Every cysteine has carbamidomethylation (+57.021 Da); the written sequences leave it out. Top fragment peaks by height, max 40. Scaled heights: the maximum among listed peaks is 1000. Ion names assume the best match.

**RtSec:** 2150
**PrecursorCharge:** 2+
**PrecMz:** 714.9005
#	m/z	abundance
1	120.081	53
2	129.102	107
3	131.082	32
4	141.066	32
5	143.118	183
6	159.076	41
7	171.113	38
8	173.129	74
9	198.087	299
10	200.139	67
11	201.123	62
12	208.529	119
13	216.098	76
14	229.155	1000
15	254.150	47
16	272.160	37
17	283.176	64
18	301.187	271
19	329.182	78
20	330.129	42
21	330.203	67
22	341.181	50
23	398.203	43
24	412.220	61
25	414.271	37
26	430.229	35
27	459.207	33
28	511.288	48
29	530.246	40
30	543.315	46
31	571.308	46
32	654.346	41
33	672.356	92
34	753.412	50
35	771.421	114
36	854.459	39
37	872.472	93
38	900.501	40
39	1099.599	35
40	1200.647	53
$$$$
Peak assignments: {"y2": 229.155, "y3": 330.203, "y8": 900.501, "b2": 159.076, "b3": 216.098, "b4": 329.182, "b5": 430.229, "b11": 1099.599, "b12": 1200.647, "b2-H2O": 141.066, "b3-H2O": 198.087, "b5-H2O": 412.220, "b6-H2O": 511.288, "a2": 131.082, "a4": 301.187, "int GI-CO": 143.118, "int GI": 171.113, "int TV-CO": 173.129, "int AK": 200.139, "int TV": 201.123, "int GIT-H2O": 254.150, "int GIT": 272.160, "int EEA": 330.129, "int AKLT": 414.271, "int TVEE": 459.207}
Proposed peptide: ASGITVEEAKLTPL, secure, 99%
Modifications: none; Intensity explained: 74%; Cleavages seen: 7 of 13; Observed mass: 1427.786 Da; Order taken from the database: A1-S2, E7-L11, P13-L14

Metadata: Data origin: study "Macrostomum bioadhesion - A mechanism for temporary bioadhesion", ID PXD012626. The origin of the sample is Macrostomum lignano. Digestion was done with chymotrypsin. Fragmentation was carried out by HCD, with Q Exactive as the instrument.